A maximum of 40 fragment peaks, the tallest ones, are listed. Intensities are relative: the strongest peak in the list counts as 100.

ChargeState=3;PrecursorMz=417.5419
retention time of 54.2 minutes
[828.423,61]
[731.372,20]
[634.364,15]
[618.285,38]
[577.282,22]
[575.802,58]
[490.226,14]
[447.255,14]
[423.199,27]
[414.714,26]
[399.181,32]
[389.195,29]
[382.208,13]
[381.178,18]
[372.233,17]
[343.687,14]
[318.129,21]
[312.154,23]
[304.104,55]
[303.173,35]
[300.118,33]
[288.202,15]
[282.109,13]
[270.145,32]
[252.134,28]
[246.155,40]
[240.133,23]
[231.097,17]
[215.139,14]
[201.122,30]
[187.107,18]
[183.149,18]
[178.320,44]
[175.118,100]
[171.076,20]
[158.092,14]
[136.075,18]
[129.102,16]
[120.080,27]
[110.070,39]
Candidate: PSTHPLQEDAR - 0.99
Modifications: none
Formula: C52H83N17O19
Intensity explained: 36%
Backbone bonds with an ion: 7 of 10
Precursor neutral mass: 1249.604 Da
Residues the ladder does not order: S2-H4, E8-D9
Matched peaks:
175.118  y1
246.155  y2
490.226  y4
618.285  y5
731.372  y6
828.423  y7
414.714  y7(2+)
577.282  y10(2+)
423.199  b4
158.092  y1-NH3
110.070  H immonium

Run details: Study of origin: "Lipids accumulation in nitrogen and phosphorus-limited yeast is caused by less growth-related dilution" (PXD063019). The study's record names Yarrowia lipolytica and Rhodotorula toruloides. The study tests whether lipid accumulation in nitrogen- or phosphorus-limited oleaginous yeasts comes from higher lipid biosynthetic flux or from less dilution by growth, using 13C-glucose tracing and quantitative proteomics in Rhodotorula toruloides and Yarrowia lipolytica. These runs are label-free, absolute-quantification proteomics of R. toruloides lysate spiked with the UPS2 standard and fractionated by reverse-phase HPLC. Sample details: strain: IFO0880; material: cells; method: label-free data-dependent acquisition, Orbitrap Fusion Lumos. Proteolytic enzyme: trypsin. Peptide fragmentation: HCD.